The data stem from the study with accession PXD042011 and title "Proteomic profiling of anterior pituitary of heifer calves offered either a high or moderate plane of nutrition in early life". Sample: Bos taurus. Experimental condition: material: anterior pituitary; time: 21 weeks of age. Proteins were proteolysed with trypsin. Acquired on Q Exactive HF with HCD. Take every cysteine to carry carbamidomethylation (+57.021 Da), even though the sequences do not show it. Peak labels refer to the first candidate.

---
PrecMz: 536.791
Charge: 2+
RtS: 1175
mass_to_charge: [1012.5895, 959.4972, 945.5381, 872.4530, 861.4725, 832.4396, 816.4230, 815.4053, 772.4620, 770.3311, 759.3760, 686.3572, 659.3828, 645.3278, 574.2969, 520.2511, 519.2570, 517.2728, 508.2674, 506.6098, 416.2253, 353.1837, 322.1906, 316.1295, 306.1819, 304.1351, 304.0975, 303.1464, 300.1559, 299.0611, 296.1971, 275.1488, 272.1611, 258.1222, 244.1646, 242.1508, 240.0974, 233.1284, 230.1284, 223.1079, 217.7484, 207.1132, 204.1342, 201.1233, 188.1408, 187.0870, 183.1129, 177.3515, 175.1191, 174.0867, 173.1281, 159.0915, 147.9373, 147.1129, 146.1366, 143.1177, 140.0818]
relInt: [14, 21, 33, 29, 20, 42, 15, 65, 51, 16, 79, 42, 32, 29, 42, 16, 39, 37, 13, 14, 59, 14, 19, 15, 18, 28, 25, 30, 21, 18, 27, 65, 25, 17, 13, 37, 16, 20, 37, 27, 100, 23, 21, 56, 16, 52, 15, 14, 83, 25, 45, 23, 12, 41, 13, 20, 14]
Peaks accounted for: 173.13 -> a2 | 175.12 -> y1 | 183.11 -> b2-H2O | 201.12 -> b2 | 296.20 -> b3-H2O | 416.23 -> y4 | 517.27 -> y5 | 645.33 -> y6 | 759.38 -> y7 | 872.45 -> y8 | 959.50 -> y9
Best candidate: ISINQTPGSR, 0.99
Chemical formula: C44H77N15O16
Calculated monoisotopic mass: 1071.5673 Da
Matched intensity: 27%
Source protein: LIM domain 7 (LMO7, A0A3Q1M7E1)
Location: 1132-1141
Order not fixed by the main ion series: P7-S9